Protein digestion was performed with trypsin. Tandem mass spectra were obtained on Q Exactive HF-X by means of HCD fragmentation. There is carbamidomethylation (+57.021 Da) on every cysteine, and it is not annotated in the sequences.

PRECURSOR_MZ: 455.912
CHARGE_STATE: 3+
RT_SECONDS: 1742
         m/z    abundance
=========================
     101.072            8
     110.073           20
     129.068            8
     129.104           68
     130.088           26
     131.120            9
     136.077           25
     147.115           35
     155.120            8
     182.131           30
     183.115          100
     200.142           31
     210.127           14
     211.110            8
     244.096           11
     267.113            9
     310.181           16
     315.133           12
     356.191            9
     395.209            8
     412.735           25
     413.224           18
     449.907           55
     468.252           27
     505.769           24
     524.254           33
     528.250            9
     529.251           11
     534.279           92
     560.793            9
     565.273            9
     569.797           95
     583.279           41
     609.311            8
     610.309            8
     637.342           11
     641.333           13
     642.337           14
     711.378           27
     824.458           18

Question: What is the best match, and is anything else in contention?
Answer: QVAGGELKDGTYK - confident, 99%

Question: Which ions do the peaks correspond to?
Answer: 101.072 a1 | 129.068 internal AG | 129.104 y1-H2O | 130.088 y1-NH3 | 136.077 Imm-Y | 147.115 y1 | 200.142 a2 | 210.127 b2-H2O | 211.110 b2-NH3 | 244.096 internal GGE | 310.181 y2 | 315.133 internal AGGE | 395.209 b5-H2O | 412.735 y7^2 | 413.224 b5 | 449.907 parent-H2O^3 | 468.252 y4 | 505.769 y9^2 | 524.254 b6-H2O | 534.279 y10^2 | 560.793 y11-H2O^2 | 565.273 y5-H2O | 569.797 y11^2 | 583.279 y5 | 610.309 b12^2 | 637.342 b7-H2O | 711.378 y6 | 824.458 y7

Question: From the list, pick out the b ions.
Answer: b5 and b12.